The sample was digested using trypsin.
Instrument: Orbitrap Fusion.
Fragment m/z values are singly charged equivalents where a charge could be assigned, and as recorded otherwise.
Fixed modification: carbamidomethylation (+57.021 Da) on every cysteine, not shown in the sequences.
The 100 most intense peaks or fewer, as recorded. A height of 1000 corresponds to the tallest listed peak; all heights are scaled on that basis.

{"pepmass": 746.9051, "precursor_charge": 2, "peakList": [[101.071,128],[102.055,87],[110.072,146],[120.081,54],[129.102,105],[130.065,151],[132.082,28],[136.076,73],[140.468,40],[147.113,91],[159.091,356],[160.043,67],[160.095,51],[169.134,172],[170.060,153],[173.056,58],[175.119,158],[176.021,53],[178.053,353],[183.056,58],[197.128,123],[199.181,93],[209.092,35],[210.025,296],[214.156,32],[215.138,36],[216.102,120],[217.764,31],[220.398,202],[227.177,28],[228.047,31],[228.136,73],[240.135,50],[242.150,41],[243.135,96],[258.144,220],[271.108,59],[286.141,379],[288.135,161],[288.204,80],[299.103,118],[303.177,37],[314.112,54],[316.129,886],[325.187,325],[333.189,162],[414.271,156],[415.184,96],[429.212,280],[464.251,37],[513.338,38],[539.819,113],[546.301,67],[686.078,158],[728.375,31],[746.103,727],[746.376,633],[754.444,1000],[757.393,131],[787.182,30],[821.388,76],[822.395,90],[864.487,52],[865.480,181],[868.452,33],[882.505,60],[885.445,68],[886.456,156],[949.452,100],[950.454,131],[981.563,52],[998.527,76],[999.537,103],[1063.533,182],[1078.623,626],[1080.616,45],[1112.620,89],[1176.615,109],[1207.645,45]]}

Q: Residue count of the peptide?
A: It contains 15 residues.

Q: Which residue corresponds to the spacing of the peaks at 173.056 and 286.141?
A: Taking the difference yields 113.085, in agreement with leucine or isoleucine (L/I), residue mass 113.084.

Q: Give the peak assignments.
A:
147.113 y1 +K
414.271 y4 +GPL
513.338 y5 +V
754.444 y8 +PGS
882.505 y9 +Q
981.563 y10 +V
1078.623 y11 +P
539.819 y11^2
173.056 b2 +DG
286.141 b3 +I
415.184 b4 +E
129.102 y1-H2O
864.487 y9-H2O
865.480 y9-NH3
258.144 a3
325.187 PVQ internal
101.071 Q immonium
102.055 E immonium

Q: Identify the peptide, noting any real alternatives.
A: DGIEPVQPGSVGPLK
Probability: 0.99

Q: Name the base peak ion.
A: m/z 754.444 is due to y8, that is, the last 8 residues (PGSVGPLK), charge 1+.

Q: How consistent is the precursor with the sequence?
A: The expected m/z is 746.9039, making the error +1.6 ppm.